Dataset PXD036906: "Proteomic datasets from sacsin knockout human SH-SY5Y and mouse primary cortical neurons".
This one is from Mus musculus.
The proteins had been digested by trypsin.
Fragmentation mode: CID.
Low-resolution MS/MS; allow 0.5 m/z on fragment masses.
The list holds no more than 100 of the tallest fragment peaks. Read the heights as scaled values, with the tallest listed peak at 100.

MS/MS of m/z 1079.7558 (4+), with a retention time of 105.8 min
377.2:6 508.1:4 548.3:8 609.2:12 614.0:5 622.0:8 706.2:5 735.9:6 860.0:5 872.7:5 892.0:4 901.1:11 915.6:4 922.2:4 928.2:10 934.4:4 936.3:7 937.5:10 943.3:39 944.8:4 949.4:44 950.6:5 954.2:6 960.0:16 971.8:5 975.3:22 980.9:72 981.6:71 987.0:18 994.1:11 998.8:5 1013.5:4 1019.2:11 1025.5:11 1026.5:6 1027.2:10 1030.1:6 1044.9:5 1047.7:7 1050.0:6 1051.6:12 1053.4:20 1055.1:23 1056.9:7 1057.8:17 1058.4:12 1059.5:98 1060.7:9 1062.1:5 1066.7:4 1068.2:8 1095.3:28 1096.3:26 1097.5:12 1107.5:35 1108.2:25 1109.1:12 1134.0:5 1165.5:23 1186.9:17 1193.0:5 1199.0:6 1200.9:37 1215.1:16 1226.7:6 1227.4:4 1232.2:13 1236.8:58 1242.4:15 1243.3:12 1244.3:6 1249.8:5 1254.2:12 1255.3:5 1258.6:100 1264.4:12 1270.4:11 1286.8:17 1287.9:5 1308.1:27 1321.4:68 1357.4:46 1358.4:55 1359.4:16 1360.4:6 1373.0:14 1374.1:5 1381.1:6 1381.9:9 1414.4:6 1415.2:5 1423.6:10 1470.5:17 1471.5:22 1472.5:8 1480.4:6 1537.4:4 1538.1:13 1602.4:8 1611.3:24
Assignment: (tmt)-SLGQNPTEAELQDM(ox)INEVDADGN(deam)GTIDFPEFLTMMAR
Assignment confidence: leaning, 70%
Close rivals: (tmt)-SLGQNPTEAELQDM(ox)INEVDADGNGTIDFPEFLTMMAR selected as M+1 (doubtful, 5%); anything else (doubtful, 25%)
Observed mass: 4314.994 Da
Fragment ions for the first candidate:
1258.6  b21++
1357.4  y11+
1200.9  b20++
1095.3  y9+
1108.2  b18++
1611.3  b28++
1165.5  y21++ or b19++
1471.5  b26-H2O++
1242.4  y10+
1373.0  b24++
1538.1  b27++
609.2  y5+
1243.3  y10+ M+1
1051.6  y19++
901.1  y16++
994.1  y18++
1423.6  b25++
1602.4  b28-H2O++
622.0  y10++
548.3  y9++
735.9  y12++
1480.4  b26++
377.2  y3+
872.7  y15++
1249.8  b21-H2O++
508.1  y4+